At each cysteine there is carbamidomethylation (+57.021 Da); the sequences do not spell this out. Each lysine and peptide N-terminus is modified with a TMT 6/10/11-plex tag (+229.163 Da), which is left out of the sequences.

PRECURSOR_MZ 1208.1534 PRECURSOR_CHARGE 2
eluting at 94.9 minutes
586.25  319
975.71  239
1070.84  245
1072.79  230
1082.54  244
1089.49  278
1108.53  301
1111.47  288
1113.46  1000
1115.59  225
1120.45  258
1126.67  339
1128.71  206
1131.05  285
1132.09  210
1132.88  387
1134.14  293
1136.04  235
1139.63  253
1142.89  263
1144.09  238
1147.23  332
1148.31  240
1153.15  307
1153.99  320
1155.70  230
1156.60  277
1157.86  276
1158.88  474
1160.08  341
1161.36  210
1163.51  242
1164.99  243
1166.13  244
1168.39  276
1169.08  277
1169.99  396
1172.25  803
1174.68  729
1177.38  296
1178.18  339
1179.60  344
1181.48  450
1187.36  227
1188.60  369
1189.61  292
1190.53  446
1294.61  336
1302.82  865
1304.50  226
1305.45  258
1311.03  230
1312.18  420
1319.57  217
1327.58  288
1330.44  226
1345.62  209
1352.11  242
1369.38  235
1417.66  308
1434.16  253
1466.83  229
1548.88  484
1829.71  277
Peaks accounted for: no assignments
Candidate: unknown
Neutral mass: 2414.292 Da

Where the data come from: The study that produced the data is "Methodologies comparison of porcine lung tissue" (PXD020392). The analysed material came from Sus scrofa domesticus. The peptides come from proteins digested with trypsin. Instrument and fragmentation method: Orbitrap Fusion Lumos, CID. Expect fragment mass errors of up to 0.5 m/z.